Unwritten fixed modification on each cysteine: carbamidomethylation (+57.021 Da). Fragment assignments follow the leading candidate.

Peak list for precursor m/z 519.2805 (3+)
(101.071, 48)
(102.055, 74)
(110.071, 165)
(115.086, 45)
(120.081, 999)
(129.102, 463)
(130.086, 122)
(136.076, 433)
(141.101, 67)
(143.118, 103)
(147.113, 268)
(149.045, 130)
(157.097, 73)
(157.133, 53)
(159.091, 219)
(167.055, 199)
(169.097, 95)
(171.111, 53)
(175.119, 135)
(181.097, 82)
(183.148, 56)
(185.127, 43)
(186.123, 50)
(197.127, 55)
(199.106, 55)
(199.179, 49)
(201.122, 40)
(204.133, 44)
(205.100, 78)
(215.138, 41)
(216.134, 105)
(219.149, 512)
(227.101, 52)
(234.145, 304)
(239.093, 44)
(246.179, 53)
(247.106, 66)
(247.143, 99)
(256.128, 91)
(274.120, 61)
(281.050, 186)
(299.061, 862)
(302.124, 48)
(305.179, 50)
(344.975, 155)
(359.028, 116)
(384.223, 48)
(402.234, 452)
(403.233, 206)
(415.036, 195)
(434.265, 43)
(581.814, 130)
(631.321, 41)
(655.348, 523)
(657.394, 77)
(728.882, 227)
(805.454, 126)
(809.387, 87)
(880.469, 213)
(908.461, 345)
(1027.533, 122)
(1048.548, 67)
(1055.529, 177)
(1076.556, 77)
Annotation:
y1 +K	147.11
y2 +S	234.15
y3 +A	305.18
y4 +P	402.23
y11^2	581.81
y12^2 +F	655.35
y13^2 +F	728.88
b2 +VF	247.14
b9	1055.53
y1-H2O	129.10
y1-NH3	130.09
y2-H2O	216.13
y4-H2O	384.22
a2	219.15
a9	1027.53
int(PA-CO)	141.10
int(GV)	157.10
int(PA)	169.10
int(VP)	197.13
int(PAS)	256.13
Imm-F	120.08
Imm-Y	136.08
Likeliest peptide: VFFTRPSYGVPASK
Certainty: very strong
Modified residues: none
Molecular formula: C74H110N18O19
Calculated mass: 1554.8195 Da
Bonds covered: 8 of 13
Source protein: E3 ubiquitin-protein ligase RNFT1 (Rnft1, Q9DCN7)
Position in protein: 312-325
Precursor neutral mass: 1554.820 Da
Residues the ladder does not order: T4-G9

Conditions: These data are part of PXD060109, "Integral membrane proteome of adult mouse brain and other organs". Source species: Mus musculus. Sample conditions: genotype: wild type; material: intestine; extract: integral membrane fraction (carbonate-extracted); time: adult. Enzymatic digestion was performed using trypsin.